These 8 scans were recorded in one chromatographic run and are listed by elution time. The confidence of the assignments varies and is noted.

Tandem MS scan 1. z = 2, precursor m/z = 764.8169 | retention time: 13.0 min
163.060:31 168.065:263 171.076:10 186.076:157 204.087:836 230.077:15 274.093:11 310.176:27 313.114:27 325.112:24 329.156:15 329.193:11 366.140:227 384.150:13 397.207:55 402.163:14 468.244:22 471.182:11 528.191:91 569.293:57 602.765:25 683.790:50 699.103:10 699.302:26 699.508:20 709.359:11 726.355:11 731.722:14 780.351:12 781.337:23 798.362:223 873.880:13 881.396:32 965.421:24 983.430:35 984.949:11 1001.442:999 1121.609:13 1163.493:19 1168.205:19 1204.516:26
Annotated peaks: 310.176 is y2, 397.207 is y3, 468.244 is y4, 569.293 is y5, 230.077 is b2, 402.163 is b4, 313.114 is b3-H2O, 384.150 is b4-H2O, 471.182 is b5-H2O, 168.065 is HexNAc-2H2O oxonium, 186.076 is HexNAc-H2O oxonium, 204.087 is HexNAc oxonium, 366.140 is HexHexNAc oxonium, 528.191 is Hex2HexNAc oxonium, 602.765 is Y2++, 683.790 is Y3++, 798.362 is Y0, 1001.442 is Y1, 1204.516 is Y2
Best match: N[+730.2644]DTASYK [90%]
Calculated monoisotopic mass: 1527.6199 Da
Bond coverage: 4 of 6

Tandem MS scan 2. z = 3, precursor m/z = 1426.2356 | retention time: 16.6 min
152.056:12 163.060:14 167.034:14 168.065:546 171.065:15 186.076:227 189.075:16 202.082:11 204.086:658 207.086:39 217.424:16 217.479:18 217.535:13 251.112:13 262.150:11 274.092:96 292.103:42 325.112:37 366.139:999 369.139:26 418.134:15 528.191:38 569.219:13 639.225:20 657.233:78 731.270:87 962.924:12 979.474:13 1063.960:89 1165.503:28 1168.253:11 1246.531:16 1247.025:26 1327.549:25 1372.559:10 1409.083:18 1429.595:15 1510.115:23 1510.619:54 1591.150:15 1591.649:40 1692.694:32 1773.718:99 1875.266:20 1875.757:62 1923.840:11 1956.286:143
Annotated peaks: -
Best match: not identified

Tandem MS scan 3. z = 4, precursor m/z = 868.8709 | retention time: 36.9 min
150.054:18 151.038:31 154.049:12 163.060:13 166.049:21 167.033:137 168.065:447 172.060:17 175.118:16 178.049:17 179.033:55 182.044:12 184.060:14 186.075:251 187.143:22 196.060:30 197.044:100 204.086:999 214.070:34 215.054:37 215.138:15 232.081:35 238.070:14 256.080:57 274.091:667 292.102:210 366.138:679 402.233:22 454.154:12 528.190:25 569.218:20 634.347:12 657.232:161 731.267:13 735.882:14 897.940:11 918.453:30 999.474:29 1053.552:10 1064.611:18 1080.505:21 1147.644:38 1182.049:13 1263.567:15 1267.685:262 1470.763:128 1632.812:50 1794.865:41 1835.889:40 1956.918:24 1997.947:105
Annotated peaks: 175.118 is y1, 215.138 is b2, 187.143 is a2, 168.065 is HexNAc-2H2O oxonium, 186.075 is HexNAc-H2O oxonium, 204.086 is HexNAc oxonium, 274.091 is NeuAc-H2O oxonium, 292.102 is NeuAc oxonium, 366.138 is HexHexNAc oxonium, 528.190 is Hex2HexNAc oxonium, 634.347 is Y1++, 657.232 is HexHexNAcNeuAc oxonium, 735.882 is Y2++, 897.940 is Y4++, 1064.611 is Y0, 1267.685 is Y1, 1470.763 is Y2, 1632.812 is Y3, 1794.865 is Y4, 1956.918 is Y5
Best match: TLTLFN[+2407.8518]VTR [90%]
Calculated monoisotopic mass: 3471.4544 Da
Bond coverage: 2 of 8

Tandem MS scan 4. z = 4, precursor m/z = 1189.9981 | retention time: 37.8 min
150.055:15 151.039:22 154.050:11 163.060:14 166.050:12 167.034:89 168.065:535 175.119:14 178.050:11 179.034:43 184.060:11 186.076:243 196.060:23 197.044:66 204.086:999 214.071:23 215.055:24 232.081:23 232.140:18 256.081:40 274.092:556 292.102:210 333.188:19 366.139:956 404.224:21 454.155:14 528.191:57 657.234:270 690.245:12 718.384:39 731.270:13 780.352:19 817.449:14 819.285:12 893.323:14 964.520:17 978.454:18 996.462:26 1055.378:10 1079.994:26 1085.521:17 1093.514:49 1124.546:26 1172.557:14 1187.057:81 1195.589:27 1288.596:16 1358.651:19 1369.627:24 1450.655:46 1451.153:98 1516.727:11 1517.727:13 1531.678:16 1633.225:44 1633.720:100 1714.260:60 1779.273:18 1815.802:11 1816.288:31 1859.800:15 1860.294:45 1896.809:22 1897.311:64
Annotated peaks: 175.119 is y1, 232.140 is y2, 333.188 is y3, 404.224 is y4, 718.384 is y7, 817.449 is y8, 964.520 is y9, 1124.546 is y10, 1195.589 is y11, 1358.651 is y12, 1516.727 is y14, 978.454 is y18++, 168.065 is HexNAc-2H2O oxonium, 186.076 is HexNAc-H2O oxonium, 204.086 is HexNAc oxonium, 274.092 is NeuAc-H2O oxonium, 292.102 is NeuAc oxonium, 366.139 is HexHexNAc oxonium, 528.191 is Hex2HexNAc oxonium, 657.234 is HexHexNAcNeuAc oxonium, 1085.521 is Y0++, 1187.057 is Y1++, 1288.596 is Y2++, 1369.627 is Y3++, 1450.655 is Y4++, 1531.678 is Y5++, 1451.153 is Y4++ M+1, 1517.727 is y14 M+1
Best match: ITPNNNGTYAC[+57.0215]FVSNLATGR plus an N-glycan near 2587 Da; its composition is open [90%]

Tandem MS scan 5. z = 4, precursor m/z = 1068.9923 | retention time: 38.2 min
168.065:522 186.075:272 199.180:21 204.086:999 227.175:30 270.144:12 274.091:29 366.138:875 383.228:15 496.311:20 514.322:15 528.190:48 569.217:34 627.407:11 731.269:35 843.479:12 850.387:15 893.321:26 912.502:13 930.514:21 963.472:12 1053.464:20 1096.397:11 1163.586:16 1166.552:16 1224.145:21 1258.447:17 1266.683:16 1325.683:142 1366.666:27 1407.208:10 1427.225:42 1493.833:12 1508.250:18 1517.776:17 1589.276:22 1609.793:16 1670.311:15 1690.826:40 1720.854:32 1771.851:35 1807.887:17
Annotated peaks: 850.387 is y8, 963.472 is y9, 1163.586 is y11, 1517.776 is y15, 227.175 is b2, 514.322 is b5, 627.407 is b6, 843.479 is b8, 930.514 is b9, 496.311 is b5-H2O, 912.502 is b9-H2O, 1266.683 is b13-H2O, 199.180 is a2, 168.065 is HexNAc-2H2O oxonium, 186.075 is HexNAc-H2O oxonium, 204.086 is HexNAc oxonium, 366.138 is HexHexNAc oxonium, 528.190 is Hex2HexNAc oxonium, 1224.145 is Y0++, 1325.683 is Y1++, 1427.225 is Y2++, 1508.250 is Y3++, 1589.276 is Y4++, 1670.311 is Y5++
Best match: LLISSLSESPASVSILSQADN[+1825.6610]TSK [90%]
Calculated monoisotopic mass: 4271.9412 Da
Bond coverage: 8 of 23

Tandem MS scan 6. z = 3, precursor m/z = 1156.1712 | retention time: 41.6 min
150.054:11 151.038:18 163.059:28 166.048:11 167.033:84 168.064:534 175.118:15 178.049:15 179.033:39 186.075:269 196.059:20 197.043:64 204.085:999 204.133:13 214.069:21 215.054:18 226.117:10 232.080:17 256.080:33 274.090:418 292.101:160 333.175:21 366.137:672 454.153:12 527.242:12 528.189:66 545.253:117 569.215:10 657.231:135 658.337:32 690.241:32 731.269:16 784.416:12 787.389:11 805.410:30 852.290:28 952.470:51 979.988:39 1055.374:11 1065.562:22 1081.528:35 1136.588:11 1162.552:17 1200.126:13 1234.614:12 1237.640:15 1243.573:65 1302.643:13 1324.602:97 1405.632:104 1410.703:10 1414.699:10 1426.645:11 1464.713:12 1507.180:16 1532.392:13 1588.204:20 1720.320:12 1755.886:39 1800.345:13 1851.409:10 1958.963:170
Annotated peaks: 204.133 is y2, 333.175 is y3, 545.253 is y5, 658.337 is y6, 805.410 is y7, 952.470 is y8, 1065.562 is y9, 1136.588 is y10, 1237.640 is y11, 527.242 is y5-H2O, 787.389 is b8-NH3, 1081.528 is b10-NH3, 168.064 is HexNAc-2H2O oxonium, 186.075 is HexNAc-H2O oxonium, 204.085 is HexNAc oxonium, 274.090 is NeuAc-H2O oxonium, 292.101 is NeuAc oxonium, 366.137 is HexHexNAc oxonium, 528.189 is Hex2HexNAc oxonium, 657.231 is HexHexNAcNeuAc oxonium, 979.988 is Y1++, 1162.552 is Y3++, 1243.573 is Y4++, 1324.602 is Y5++, 1755.886 is Y0, 1958.963 is Y1
Best match: YLGN[+1710.5977]ATAIFFLPDEGK [90%]
Calculated monoisotopic mass: 3465.4856 Da
Bond coverage: 9 of 15

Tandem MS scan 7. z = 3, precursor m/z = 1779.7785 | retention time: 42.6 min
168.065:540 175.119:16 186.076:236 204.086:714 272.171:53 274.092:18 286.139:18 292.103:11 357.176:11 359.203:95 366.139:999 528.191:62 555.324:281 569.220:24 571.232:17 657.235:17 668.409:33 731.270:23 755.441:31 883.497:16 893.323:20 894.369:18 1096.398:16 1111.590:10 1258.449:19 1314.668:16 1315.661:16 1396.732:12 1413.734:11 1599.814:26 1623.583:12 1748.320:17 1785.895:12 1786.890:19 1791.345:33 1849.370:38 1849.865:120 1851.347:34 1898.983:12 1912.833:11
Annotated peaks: -
Best match: no reliable match

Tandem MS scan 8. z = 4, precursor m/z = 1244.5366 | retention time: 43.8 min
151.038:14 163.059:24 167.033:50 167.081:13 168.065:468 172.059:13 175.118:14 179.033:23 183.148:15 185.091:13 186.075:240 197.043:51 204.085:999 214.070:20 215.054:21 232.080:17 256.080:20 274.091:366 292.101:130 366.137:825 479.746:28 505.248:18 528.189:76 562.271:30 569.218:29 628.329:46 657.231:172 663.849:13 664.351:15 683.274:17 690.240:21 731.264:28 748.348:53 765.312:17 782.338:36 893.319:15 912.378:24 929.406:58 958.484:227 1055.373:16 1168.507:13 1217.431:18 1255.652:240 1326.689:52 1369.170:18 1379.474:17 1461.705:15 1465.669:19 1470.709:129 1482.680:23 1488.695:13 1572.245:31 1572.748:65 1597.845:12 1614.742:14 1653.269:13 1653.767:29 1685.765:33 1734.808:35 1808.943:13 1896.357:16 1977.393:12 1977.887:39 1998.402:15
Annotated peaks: 175.118 is y1, 505.248 is y4, 562.271 is y5, 748.348 is y6, 958.484 is y8, 479.746 is y8++, 1255.652 is y11, 628.329 is y11++, 1326.689 is y12, 663.849 is y12++, 1597.845 is y15, 1808.943 is y17, 683.274 is b6, 782.338 is b7, 929.406 is b8, 1482.680 is b14, 765.312 is b7-NH3, 912.378 is b8-NH3, 1465.669 is b14-NH3, 168.065 is HexNAc-2H2O oxonium, 186.075 is HexNAc-H2O oxonium, 204.085 is HexNAc oxonium, 274.091 is NeuAc-H2O oxonium, 292.101 is NeuAc oxonium, 366.137 is HexHexNAc oxonium, 528.189 is Hex2HexNAc oxonium, 657.231 is HexHexNAcNeuAc oxonium, 1369.170 is Y0++, 1470.709 is Y1++, 1572.245 is Y2++, 1653.269 is Y3++, 167.081 is internal-PS-H2O, 185.091 is internal-PS, 664.351 is y12++ M+1, 1572.748 is Y2++ M+1, 1653.767 is Y3++ M+1
Best match: NPNNDQVFPN[+2237.7827]GTLAPSIPIWGGSWR [90%]
Calculated monoisotopic mass: 4974.1235 Da
Bond coverage: 11 of 24

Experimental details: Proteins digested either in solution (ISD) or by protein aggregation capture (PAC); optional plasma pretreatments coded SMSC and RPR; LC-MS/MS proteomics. Protein digestion was performed with trypsin. The technique used to fragment the peptides was HCD.